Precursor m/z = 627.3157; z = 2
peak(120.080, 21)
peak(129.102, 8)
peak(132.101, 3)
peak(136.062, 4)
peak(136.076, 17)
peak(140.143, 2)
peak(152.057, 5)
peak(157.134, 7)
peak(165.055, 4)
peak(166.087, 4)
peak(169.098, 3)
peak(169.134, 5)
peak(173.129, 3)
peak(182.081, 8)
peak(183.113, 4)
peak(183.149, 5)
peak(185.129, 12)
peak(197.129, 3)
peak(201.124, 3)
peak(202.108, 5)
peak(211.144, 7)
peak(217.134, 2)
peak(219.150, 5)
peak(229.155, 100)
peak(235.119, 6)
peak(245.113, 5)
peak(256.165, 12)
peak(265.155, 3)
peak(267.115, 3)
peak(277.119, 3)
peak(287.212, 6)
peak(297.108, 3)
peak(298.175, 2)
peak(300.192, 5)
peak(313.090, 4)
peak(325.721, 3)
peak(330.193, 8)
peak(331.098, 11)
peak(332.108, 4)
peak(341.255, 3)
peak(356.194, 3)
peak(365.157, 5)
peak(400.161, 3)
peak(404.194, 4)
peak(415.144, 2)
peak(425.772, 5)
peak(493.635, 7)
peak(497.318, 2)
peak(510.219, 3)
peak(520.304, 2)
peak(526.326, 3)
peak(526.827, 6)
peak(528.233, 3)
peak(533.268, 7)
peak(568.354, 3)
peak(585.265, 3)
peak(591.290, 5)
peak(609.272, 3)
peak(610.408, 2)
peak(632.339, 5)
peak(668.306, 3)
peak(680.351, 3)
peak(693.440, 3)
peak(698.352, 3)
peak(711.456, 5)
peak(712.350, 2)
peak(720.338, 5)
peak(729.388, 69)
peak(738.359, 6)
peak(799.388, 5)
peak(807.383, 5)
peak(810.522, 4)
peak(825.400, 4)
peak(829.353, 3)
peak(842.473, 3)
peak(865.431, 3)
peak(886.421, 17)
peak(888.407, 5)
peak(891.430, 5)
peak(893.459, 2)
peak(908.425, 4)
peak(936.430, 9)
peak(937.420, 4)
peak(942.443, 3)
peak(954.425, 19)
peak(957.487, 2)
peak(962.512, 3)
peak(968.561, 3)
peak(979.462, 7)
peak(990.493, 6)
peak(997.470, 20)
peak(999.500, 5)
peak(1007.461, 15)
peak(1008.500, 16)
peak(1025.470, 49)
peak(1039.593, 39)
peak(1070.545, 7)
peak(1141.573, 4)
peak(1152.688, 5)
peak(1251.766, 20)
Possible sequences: {"HPLGGEFSEAPL": "secure, 99%"}
Modified residues: none
Chemical formula: C57H84N14O18
Calculated mass: 1252.6088 Da
Backbone bonds with an ion: 7 of 11
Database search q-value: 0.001
Order not shown by the fragments: H1-P2, L3-E6
Fragment matches: 120.080 (immonium F), 132.101 (y1), 211.144 (y2-18), 229.155 (y2), 235.119 (b2), 300.192 (y3), 330.193 (b3-18), 404.194 (b8-18^2), 591.290 (b6), 720.338 (b7-18), 738.359 (b7), 807.383 (b8-18), 825.400 (b8), 888.407 (y9-18), 936.430 (b9-18), 954.425 (b9), 997.470 (a10), 1007.461 (b10-18), 1025.470 (b10)
Probable second peptide in the scan: IAALSTLDNHSL [z=2] - 185.129 (b2), 256.165 (b3), 356.194 (y3), 585.265 (y5), 886.421 (y8), 1070.545 (y10)

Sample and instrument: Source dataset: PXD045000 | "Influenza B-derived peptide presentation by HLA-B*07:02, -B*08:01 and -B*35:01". The material is from Homo sapiens. Sample details: strain: C1R.B*35:01; material: B-lymphoblastoid cells; genotype: transfected with HLA-B*35:01; treatment: uninfected; extract: HLA class I peptides immunopurified with W6/32 antibody; fraction: pool 1. No protease was added before measurement. Which instrument? Q Exactive.